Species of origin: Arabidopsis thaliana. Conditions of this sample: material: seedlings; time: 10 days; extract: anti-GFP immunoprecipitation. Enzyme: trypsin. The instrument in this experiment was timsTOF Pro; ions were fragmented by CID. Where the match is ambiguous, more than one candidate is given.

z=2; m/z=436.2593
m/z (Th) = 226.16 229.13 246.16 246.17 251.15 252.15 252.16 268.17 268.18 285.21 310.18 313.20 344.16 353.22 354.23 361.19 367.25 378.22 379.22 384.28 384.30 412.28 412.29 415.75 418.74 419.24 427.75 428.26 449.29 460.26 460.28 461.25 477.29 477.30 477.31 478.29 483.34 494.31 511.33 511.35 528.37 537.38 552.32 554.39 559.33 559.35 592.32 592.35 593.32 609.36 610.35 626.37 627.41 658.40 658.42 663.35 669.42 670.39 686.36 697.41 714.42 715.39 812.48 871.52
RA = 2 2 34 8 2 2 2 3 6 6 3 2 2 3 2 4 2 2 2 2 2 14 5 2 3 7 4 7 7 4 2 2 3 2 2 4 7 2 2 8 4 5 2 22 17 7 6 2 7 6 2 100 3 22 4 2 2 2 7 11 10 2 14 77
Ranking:
1) (+57.02)-RVVVDAR	0.80
2) anything else	0.20
Precursor neutral mass: 870.504 Da
Assigned peaks: y2 +AR 246.16, y3 +D 361.19, y4 +V 460.26, y5 +V 559.33, y6 +V 658.40, b2 +(+57.02)-RV 313.20, b3 +V 412.28, b4 +V 511.35, b5 +D 626.37, b6 +A 697.41, y2-NH3 229.13, y3-NH3 344.16, b4-NH3 494.31, b5-NH3 609.36, a2 285.21, a3 384.28, a4 483.34, a6 669.42, precursor-NH3²⁺ 427.75, precursor 871.52